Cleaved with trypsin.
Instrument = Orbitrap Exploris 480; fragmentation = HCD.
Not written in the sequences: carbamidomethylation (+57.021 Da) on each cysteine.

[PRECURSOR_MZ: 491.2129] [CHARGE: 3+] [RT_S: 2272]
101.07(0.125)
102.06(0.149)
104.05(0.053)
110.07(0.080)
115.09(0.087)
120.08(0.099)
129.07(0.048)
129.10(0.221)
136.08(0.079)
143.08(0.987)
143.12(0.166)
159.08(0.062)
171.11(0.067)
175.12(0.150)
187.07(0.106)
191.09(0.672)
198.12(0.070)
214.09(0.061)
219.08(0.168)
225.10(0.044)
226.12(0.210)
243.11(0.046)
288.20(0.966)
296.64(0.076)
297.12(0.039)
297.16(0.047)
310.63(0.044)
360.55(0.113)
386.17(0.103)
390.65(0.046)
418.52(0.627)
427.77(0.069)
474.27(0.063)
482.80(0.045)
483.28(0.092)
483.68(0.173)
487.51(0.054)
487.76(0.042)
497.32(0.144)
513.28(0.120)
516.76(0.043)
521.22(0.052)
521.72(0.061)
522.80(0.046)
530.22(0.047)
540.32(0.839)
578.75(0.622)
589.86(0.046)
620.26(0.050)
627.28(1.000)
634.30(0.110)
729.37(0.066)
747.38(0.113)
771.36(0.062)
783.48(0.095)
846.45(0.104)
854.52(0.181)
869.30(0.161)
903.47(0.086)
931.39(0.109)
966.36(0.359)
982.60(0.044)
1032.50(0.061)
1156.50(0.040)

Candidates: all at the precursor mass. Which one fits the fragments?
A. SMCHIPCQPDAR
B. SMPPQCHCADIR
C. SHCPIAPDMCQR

The answer is B, SMPPQCHCADIR. b and y ions matched in the spectrum: 3 for A, 11 for B and 2 for C.

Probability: 99%
Explained peaks: Q immonium (101.07) | M immonium (104.05) | H immonium (110.07) | y1 (175.12) | a2 (191.09) | b2 (219.08) | y2 (288.20) | y9(3+) (386.17) | y10(3+) (418.52) | y4 (474.27) | y8-H2O(2+) (521.22) | y8-NH3(2+) (521.72) | y8(2+) (530.22) | y9(2+) (578.75) | int PPQCH (620.26) | y10(2+) (627.28) | y5 (634.30) | y6 (771.36) | y7 (931.39) | y9 (1156.50)